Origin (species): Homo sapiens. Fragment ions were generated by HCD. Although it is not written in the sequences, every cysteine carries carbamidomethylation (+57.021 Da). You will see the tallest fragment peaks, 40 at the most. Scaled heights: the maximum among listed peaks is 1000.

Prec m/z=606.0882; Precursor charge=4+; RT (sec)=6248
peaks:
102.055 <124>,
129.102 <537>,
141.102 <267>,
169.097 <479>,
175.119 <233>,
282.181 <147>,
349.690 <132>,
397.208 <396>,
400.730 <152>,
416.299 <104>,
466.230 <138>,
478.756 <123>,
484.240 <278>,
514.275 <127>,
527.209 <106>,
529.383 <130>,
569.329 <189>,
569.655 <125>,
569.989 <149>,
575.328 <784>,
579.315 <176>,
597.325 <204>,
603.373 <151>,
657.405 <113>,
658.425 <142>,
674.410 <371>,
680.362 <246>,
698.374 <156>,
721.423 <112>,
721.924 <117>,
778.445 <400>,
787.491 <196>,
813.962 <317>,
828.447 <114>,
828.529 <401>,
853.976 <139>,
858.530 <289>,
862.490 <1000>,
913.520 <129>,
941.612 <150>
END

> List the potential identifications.
* PALDSLTPANEDQKIGIEIIKR 0.99

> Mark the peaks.
102.055 imm. E | 141.102 a2+ | 169.097 b2+ | 175.119 y1+ | 282.181 b3+ | 397.208 b4+ | 416.299 y3+ | 466.230 b5-H2O+ | 484.240 b5+ | 527.209 int PANED | 529.383 y4+ | 569.329 a6+ | 575.328 y15+++ | 579.315 b6-H2O+ | 597.325 b6+ | 658.425 y5+ | 680.362 b7-H2O+ | 698.374 b7+ | 721.423 y12++ | 721.924 y12++ isotope | 778.445 y13++ | 813.962 y14++ | 828.529 y7+ | 853.976 y15-NH3++ | 862.490 y15++ | 941.612 y8+